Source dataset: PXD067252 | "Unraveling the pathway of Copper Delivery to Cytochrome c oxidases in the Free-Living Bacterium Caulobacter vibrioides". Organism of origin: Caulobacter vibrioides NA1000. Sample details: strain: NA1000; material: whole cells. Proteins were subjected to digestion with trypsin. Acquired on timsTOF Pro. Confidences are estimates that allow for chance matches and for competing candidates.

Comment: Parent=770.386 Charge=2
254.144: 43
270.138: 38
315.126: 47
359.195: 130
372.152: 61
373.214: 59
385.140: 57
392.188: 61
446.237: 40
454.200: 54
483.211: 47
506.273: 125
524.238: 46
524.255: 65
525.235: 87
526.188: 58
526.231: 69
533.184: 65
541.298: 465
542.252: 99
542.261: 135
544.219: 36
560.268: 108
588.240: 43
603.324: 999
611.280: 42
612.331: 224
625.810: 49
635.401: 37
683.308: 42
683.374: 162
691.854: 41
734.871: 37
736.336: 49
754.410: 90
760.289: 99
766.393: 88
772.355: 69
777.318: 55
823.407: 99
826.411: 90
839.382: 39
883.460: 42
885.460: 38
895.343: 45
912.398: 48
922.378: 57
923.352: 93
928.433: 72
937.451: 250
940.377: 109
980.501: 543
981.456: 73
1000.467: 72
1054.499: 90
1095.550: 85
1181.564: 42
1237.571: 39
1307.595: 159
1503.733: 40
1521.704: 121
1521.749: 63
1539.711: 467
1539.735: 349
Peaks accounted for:
b4 359.20
y3 373.21
y5 541.30
b6-H2O 542.26
b6 560.27
y6 612.33
y13-H2O(2+) 625.81
y7 683.37
y15(2+) 734.87
y8 754.41
b9-H2O 839.38
y9 883.46
b10 928.43
y10 980.50
b11-H2O 981.46
y12 1181.56
Peptide: ASLSSNPEAAAPAEPK [0.99]
Modifications: none
Elemental formula: C65H106N18O25
Monoisotopic mass: 1538.7577 Da
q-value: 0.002
Observed mass: 1538.757 Da
Peptide ends: one end was not made by the enzyme